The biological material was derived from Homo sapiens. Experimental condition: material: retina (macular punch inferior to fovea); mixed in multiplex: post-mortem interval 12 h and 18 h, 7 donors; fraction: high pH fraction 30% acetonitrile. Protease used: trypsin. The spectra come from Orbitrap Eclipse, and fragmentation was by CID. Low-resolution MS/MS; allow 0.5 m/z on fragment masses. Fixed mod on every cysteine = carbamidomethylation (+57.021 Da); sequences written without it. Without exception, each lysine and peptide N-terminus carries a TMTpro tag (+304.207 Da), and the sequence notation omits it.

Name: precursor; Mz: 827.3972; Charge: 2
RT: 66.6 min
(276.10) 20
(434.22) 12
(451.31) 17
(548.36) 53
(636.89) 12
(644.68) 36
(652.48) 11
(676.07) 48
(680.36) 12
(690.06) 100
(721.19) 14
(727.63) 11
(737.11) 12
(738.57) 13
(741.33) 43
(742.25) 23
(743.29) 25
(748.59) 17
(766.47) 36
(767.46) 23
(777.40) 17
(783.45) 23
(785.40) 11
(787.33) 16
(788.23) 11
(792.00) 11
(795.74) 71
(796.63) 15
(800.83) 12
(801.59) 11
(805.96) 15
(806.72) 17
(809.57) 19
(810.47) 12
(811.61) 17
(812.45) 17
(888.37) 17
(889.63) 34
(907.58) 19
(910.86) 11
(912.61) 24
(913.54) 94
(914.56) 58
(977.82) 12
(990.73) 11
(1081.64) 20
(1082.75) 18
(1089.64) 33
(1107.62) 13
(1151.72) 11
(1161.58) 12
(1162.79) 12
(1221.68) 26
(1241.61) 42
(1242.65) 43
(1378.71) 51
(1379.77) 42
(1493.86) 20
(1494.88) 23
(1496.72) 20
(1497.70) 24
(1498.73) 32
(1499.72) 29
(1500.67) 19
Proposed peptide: GFSGIFPACHPC (confident, 99%)
Mods: only the fixed ones
Formula: C68[13C]7H109N17[15N]2O19S2
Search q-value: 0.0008
Order not fixed by the main ion series: G1-I5, P7-A8, P11-C12
Identified fragments: 276.10 -> y2, 741.33 -> y6, 888.37 -> y7, 766.47 -> b5, 913.54 -> b6, 1081.64 -> b8, 1241.61 -> b9, 1378.71 -> b10, 690.06 -> b10++, 738.57 -> a5 or b11++, 742.25 -> y6 iso1, 767.46 -> b5 iso1, 914.56 -> b6 iso1, 1082.75 -> b8 iso1, 1379.77 -> b10 iso1